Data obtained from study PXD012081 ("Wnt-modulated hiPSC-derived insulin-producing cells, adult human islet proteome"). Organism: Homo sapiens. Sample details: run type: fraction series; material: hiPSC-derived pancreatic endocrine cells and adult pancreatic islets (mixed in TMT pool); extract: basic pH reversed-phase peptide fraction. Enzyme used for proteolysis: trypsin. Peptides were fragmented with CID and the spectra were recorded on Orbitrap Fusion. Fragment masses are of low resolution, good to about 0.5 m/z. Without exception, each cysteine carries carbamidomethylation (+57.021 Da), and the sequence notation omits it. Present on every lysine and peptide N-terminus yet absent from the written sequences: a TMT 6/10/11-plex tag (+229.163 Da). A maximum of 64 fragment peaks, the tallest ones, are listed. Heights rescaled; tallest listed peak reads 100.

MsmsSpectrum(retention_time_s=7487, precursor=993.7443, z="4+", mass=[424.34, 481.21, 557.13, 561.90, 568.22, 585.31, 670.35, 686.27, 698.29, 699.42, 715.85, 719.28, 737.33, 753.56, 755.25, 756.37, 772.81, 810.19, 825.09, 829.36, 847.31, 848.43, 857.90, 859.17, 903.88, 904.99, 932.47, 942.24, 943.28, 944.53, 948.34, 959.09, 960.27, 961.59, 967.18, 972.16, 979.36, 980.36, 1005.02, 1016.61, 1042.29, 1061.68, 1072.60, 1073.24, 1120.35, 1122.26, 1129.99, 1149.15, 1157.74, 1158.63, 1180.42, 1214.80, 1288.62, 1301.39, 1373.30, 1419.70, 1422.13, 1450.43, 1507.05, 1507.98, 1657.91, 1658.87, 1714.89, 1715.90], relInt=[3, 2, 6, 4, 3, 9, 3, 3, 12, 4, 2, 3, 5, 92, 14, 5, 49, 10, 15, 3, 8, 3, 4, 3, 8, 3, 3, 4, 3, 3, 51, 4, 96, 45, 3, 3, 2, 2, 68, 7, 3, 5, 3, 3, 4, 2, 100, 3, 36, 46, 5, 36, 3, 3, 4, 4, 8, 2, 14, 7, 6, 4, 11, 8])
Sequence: GFP[Oxidation]GDAGLP[Oxidation]GPP[Oxidation]GFLGP[Oxidation]P[Oxidation]GPAGTP[Oxidation]GQIDCDTDVKR, toss-up; alternatively GFP[Oxidation]GDAGLP[Oxidation]GPP[Oxidation]GFLGPP[Oxidation]GP[Oxidation]AGTP[Oxidation]GQIDCDTDVKR, long shot
Same sequence; the site is what is uncertain.
Measured neutral mass: 3970.948 Da
Assigned peaks for the first candidate: 561.90: y7 2+, 719.28: b5, 753.56: y19 3+, 772.81: b14 2+ or y20 3+, 810.19: y21 3+, 825.09: y12 2+, 847.31: b7 or y5, 903.88: y14 2+, 944.53: y6-H2O, 948.34: y25 3+, 960.27: b8, 1005.02: y27 3+, 1016.61: y17 2+, 1129.99: y19 2+, 1157.74: y20 2+, 1214.80: y21 2+, 1373.30: y24 2+, 1422.13: y25 2+, 1450.43: y26 2+, 1507.05: y27 2+, 1657.91: b15, 1658.87: b15 isotope, 1714.89: b16, 1715.90: b16 isotope